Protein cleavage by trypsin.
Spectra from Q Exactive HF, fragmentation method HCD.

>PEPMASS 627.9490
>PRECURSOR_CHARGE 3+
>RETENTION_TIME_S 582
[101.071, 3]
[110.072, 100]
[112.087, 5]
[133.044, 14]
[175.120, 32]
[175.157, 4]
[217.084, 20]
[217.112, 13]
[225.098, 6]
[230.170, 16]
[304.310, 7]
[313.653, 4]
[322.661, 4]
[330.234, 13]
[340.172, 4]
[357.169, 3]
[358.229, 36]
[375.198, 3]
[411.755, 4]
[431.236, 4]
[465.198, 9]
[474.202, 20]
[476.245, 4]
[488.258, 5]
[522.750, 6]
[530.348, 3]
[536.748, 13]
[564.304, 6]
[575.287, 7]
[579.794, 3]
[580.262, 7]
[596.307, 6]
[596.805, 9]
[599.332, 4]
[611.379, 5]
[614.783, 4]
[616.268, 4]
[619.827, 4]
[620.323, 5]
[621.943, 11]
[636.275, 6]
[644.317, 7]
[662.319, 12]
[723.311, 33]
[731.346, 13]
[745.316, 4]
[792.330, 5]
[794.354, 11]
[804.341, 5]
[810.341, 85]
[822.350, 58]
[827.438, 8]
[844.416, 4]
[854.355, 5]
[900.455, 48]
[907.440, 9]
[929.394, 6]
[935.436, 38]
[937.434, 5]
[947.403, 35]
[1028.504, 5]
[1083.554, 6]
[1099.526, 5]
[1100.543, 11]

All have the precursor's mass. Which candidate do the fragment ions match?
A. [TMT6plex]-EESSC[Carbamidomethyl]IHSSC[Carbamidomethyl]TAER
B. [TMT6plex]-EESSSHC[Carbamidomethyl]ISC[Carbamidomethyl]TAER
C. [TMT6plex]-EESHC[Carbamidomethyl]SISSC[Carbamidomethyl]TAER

A, i.e. [TMT6plex]-EESSC[Carbamidomethyl]IHSSC[Carbamidomethyl]TAER.

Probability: 0.99
Annotated peaks:
mz,ion
110.072,immonium H
810.341,y7
822.350,b5
935.436,b6
947.403,y8
723.311,y6
175.120,y1
474.202,y8 2+
230.170,cleaved tag
133.044,immonium C(cam)
536.748,b7 2+
662.319,b4
794.354,a5
621.943,parent-H2O 3+
907.440,a6
465.198,y8-H2O 2+
644.317,b4-H2O
575.287,b3
580.262,b8 2+
225.098,internal HS
929.394,y8-H2O
636.275,y5
488.258,b2
854.355,b13 2+
804.341,b5-H2O
792.330,y7-H2O
112.087,immonium R-NH3
745.316,b11-H2O 2+
476.245,y4
614.783,b9-H2O 2+
375.198,y3